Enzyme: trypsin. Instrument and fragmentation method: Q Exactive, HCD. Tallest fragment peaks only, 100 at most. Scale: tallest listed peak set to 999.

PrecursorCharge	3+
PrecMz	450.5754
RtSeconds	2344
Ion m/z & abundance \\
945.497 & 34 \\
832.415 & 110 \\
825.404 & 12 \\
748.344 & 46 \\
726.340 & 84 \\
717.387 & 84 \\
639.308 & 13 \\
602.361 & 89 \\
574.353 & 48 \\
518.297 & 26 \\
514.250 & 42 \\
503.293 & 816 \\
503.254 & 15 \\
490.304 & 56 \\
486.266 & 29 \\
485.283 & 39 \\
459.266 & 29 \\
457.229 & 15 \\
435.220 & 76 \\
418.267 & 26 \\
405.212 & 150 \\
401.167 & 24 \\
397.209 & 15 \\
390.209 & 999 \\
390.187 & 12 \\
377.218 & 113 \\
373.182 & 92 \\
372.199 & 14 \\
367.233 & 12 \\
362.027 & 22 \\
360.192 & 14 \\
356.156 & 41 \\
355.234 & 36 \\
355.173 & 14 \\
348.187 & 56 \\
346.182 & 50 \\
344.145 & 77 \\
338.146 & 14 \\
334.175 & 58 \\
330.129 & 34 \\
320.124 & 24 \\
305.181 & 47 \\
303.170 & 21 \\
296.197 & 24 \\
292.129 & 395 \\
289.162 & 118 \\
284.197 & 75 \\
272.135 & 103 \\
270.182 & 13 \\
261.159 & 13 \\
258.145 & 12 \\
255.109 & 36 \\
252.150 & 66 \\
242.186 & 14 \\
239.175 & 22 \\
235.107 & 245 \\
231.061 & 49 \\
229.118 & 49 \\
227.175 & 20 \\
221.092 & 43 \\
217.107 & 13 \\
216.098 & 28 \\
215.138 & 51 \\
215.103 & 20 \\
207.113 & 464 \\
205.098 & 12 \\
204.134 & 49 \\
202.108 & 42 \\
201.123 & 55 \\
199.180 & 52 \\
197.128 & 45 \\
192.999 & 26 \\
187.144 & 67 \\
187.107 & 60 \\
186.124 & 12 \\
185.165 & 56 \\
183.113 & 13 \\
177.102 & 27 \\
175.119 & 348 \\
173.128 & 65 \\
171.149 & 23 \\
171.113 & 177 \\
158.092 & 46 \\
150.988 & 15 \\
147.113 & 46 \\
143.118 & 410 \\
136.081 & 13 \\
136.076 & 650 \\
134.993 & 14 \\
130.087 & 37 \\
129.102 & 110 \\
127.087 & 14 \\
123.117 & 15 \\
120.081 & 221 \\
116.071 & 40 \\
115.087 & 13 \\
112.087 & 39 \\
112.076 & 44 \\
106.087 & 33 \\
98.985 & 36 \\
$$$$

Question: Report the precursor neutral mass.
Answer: 1348.704 Da, which is the difference m/z − 1.00728 multiplied by 3.

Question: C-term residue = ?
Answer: Arginine, symbol R.

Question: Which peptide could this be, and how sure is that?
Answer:
#1 AYGLIDDVITNR (0.99)

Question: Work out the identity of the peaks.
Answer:
175.119 y1 +R
289.162 y2 +N
390.209 y3 +T
503.293 y4 +I
252.150 y4++
602.361 y5 +V
717.387 y6 +D
832.415 y7 +D
945.497 y8 +I
235.107 b2 +AY
292.129 b3 +G
405.212 b4 +L
518.297 b5 +I
748.344 b7 +DD
158.092 y1-NH3
272.135 y2-NH3
372.199 y3-H2O
373.182 y3-NH3
485.283 y4-H2O
486.266 y4-NH3
207.113 a2
377.218 a4
490.304 a5
143.118 internal GL-CO
171.113 internal GL
187.107 internal DV-CO
187.144 internal IT-CO
197.128 internal IT-H2O
199.180 internal LI-CO
201.123 internal ID-CO
215.103 internal DV
215.138 internal IT
216.098 internal TN
221.092 internal YG
227.175 internal LI
229.118 internal ID
231.061 internal DD
284.197 internal GLI
330.129 internal DDV
334.175 internal YGL
344.145 internal IDD
457.229 internal LIDD
112.087 immonium R-NH3
136.076 immonium Y